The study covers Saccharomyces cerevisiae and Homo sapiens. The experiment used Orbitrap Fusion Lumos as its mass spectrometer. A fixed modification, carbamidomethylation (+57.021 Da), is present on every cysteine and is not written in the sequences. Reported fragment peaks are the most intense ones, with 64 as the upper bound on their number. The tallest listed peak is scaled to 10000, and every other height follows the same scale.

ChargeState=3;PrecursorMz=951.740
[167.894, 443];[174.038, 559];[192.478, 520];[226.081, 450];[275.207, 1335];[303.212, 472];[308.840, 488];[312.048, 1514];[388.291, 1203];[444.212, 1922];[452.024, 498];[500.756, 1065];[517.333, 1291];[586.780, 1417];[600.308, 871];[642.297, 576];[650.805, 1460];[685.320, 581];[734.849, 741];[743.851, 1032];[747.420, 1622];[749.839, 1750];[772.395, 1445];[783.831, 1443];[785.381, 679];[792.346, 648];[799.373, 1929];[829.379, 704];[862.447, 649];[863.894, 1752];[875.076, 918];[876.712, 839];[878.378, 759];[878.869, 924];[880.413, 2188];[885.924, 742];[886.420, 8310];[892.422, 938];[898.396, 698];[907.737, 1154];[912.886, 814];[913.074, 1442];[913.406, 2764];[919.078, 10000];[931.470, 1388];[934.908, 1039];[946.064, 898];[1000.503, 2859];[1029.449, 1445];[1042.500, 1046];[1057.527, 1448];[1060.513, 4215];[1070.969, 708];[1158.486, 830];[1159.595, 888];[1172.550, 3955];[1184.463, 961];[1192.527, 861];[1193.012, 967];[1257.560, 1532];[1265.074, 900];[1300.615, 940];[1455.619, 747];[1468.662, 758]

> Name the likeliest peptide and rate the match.
KRDAETADIGDQS[+79.9663]EVES[+79.9663]DTEELKK - 98%

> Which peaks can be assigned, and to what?
y2 275.207, y3 388.291, b8(2+) 444.212, b9(2+) 500.756, y4 517.333, b11(2+) 586.780, b5 600.308, b12-NH3(2+) 642.297, b12(2+) 650.805, b13-H3PO4(2+) 685.320, y6 747.420, b14-H3PO4(2+) 749.839, b7 772.395, y13-H3PO4(2+) 792.346, b15-H3PO4(2+) 799.373, y7 862.447, b16-H3PO4(2+) 863.894, y15-H3PO4(2+) 878.378, y15-H3PO4(2+) iso1 878.869, b16(2+) 912.886, parent-H3PO4(3+) 919.078, y8-H3PO4 931.470, y16-H3PO4(2+) 934.908, parent-NH3(3+) 946.064, b9 1000.503, y8 1029.449, b10 1057.527, y9-H3PO4 1060.513, y9 1158.486, b11 1172.550, b21-H3PO4(2+) 1184.463, y10 1257.560, b12 1300.615, y12-H3PO4 1455.619

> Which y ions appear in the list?
y2, y3, y4, y6, y7, y8, y9 and y10.